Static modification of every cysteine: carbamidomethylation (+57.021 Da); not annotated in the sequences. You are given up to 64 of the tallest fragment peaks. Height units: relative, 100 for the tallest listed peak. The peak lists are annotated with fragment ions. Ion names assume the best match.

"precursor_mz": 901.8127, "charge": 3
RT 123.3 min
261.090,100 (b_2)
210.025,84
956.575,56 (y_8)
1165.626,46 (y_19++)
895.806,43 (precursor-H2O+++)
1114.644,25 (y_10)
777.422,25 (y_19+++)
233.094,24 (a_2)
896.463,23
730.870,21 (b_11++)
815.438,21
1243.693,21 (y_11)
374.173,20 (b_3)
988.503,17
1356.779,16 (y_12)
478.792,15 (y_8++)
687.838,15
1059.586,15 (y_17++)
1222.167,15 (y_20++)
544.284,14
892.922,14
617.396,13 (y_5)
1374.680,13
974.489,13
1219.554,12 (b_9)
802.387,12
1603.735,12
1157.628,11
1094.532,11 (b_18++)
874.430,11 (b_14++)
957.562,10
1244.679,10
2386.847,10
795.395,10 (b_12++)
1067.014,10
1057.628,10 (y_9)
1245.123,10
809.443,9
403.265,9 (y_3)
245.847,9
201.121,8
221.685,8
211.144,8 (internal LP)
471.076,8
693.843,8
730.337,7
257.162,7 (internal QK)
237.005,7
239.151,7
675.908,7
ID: MELPDYRQWKIEGTPLETIQKK
Posterior probability: 99%
Mods: none | Formula: C122H195N31O36S | Theoretical neutral mass: 2702.4102 Da | Precursor error: +2.3 ppm | Share of listed intensity explained: 59% | Cleavages seen: 12 of 21 | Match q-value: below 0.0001 | Protein match: NADH dehydrogenase [ubiquinone] 1 beta subcomplex subunit 3 (NDUFB3, O43676) | Observed mass: 2702.416 Da

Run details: Species in the dataset: Homo sapiens and Mus musculus. Protein digestion was performed with trypsin. Instrument used: Q Exactive.